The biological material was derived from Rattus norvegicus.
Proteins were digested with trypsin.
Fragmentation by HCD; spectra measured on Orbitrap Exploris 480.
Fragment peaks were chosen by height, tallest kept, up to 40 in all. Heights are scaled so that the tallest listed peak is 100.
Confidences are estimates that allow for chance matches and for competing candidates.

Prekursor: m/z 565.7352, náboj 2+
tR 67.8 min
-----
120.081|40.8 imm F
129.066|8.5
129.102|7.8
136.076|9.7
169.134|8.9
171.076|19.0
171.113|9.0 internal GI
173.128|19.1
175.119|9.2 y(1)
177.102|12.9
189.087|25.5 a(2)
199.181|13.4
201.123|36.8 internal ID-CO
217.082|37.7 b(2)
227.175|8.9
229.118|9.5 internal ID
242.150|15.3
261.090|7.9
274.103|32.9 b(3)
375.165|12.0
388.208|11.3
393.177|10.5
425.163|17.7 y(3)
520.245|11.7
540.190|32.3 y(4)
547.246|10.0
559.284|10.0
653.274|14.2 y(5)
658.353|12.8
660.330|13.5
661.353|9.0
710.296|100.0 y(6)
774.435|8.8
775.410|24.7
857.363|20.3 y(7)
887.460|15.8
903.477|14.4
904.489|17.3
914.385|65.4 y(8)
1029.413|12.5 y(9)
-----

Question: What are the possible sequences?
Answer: TDGFGIDTC[+45.9877]R (confident, 99%)

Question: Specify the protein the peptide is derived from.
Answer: Calpain small subunit 1 (Capns1, Q64537), residues 138 to 147; number of other genes with the same peptide: 1.

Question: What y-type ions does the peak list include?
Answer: y1, y3, y4, y5, y6, y7, y8 and y9.